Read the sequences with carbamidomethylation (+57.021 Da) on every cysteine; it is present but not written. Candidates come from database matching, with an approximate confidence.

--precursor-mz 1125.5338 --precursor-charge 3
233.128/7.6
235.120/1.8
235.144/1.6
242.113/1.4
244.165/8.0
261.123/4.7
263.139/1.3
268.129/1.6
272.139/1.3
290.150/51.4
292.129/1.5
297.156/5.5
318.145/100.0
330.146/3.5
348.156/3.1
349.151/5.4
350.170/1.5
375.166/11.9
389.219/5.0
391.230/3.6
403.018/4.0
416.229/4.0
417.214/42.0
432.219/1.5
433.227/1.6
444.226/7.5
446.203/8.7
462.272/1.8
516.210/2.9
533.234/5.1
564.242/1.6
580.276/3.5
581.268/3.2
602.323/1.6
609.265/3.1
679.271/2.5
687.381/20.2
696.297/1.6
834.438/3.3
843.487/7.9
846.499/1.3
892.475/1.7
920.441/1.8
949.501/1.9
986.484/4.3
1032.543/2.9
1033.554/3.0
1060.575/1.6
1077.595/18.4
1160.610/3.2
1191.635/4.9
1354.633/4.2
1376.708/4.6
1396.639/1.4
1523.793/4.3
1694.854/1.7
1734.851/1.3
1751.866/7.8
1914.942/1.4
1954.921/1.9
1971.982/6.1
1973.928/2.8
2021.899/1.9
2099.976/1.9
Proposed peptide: [Acetyl]-AGFVYSPYNAYQGYGGNFGQNPHRPQAFPK (0.99)
Mods: acetylation on the N-terminus; Bonds covered: 17 of 29; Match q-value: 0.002
Ion assignments: {"y2+": 244.165, "y3+": 391.230, "y4+": 462.272, "y6+": 687.381, "y7+": 843.487, "y9+": 1077.595, "y10+": 1191.635, "y12+": 1376.708, "y13+": 1523.793, "y15+": 1694.854, "y16+": 1751.866, "y17+": 1914.942, "y18+": 1971.982, "y18++": 986.484, "y24++": 1354.633, "b3+": 318.145, "b4+": 417.214, "b5+": 580.276, "y9-NH3+": 1060.575, "y16-NH3+": 1734.851, "y18-NH3+": 1954.921, "a3+": 290.150, "a4+": 389.219, "int(PY-CO)": 233.128, "int(PH)": 235.120, "int(VY-CO)": 235.144, "int(PY)": 261.123, "int(VY)": 263.139, "int(YQ)": 292.129, "int(PQA)": 297.156, "int(YSP-H2O)": 330.146, "int(YSP)": 348.156, "int(YNA)": 349.151, "int(VYS)": 350.170, "int(PYN)": 375.166, "int(PQAF)": 444.226, "int(PYNA)": 446.203, "int(PYNAY)": 609.265}

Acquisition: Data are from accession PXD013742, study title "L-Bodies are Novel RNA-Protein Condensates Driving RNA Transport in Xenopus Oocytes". The sample under study is from Xenopus laevis. Sample conditions: material: oocyte lysate, cross-linked, size-exclusion void-volume fractions; time: stage II oocyte; treatment: control IgG immunoprecipitation. Cleaved with trypsin. Analysis was carried out on Q Exactive.